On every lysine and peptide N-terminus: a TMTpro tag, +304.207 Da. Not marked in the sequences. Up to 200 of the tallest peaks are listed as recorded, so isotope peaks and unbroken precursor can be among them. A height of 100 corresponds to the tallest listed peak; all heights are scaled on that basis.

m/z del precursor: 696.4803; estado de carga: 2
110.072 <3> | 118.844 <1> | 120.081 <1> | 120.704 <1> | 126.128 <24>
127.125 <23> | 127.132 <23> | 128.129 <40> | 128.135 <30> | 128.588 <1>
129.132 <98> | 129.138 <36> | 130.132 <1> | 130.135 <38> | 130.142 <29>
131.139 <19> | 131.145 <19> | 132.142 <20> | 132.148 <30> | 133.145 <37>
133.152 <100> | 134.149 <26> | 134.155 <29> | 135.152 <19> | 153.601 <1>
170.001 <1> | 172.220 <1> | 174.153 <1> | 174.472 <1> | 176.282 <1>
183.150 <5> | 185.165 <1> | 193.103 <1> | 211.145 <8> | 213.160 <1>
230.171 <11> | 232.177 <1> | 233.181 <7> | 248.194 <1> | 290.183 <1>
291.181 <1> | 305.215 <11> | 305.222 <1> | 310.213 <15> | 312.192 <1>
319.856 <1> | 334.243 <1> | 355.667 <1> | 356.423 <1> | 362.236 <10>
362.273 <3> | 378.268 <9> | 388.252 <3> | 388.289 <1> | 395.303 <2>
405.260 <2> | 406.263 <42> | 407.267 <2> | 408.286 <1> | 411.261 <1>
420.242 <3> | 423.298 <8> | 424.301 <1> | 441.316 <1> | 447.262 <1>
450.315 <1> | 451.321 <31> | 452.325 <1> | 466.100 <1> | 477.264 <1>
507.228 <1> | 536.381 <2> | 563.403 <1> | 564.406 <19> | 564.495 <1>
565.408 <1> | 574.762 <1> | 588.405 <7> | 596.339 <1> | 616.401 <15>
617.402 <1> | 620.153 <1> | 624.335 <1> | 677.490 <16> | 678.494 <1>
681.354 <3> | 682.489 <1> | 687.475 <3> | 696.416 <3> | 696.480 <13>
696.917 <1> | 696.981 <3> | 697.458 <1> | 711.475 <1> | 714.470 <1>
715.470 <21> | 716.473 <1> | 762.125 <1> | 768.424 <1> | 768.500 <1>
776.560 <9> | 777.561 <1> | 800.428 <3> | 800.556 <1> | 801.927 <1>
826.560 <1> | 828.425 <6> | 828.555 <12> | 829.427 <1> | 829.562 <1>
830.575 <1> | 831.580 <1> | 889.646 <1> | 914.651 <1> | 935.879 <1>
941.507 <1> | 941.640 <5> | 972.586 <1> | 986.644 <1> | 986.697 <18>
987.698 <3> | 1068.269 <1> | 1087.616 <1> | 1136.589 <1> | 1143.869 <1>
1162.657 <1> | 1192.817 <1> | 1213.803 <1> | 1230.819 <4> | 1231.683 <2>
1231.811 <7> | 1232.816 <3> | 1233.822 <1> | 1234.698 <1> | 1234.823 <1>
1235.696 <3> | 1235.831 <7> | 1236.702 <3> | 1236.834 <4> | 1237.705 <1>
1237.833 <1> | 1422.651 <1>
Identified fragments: y1 +K 451.321, y2 +I 564.406, y3 +I 677.490, y4 +V 776.560, y5 +I 889.646, y6 +P 986.697, b1 +T 406.263, b3 +PI 616.401, b4 +V 715.470, b5 +I 828.555, b6 +I 941.640, a1 378.268, a3 588.405, a5 800.556, p-H2O 2+ 687.475, p 2+ 696.480, internal PI-CO 183.150, internal IV-CO 185.165, internal PI 211.145, internal IV 213.160, internal PIV 310.213, internal PIVI 423.298, internal PIVII 536.381, whole tag 305.215, tag reporter 126.128, tag reporter 127.125, tag reporter 127.132, tag reporter 128.129, tag reporter 128.135, tag reporter 129.132, tag reporter 129.138, tag reporter 130.132, tag reporter 130.135, tag reporter 130.142, tag reporter 131.139, tag reporter 131.145, tag reporter 132.142, tag reporter 132.148, tag reporter 133.145, tag reporter 133.152, tag reporter 134.149, tag reporter 134.155, tag reporter 135.152, b1 isotope 407.267, internal PIVI isotope 424.301, y1 isotope 452.325, y2 isotope 565.408, b3 isotope 617.402, y3 isotope 678.494, p 2+ isotope 696.981, b4 isotope 716.473, y4 isotope 777.561, b5 isotope 829.562, y6 isotope 987.698
First choice: TPIVIIK
Confidence in the match: very strong, 98%
Chemical formula: C54[13C]14H120N10[15N]4O15
Precursor error: +3.7 ppm
Backbone bonds with an ion: 6 of 6
Protein match: Scinderin (Scin, Q60604)
Protein's organism: Mus musculus
Precursor neutral mass: 1390.946 Da

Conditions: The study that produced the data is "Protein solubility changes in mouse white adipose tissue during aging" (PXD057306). In terms of species, the sample is from Mus musculus. Experimental condition: run type: fraction series; material: white adipose tissue; fraction: basic pH reverse phase fraction 40. The proteins had been digested by trypsin. Mass spectrometer: Q Exactive HF. Fragmentation method: HCD.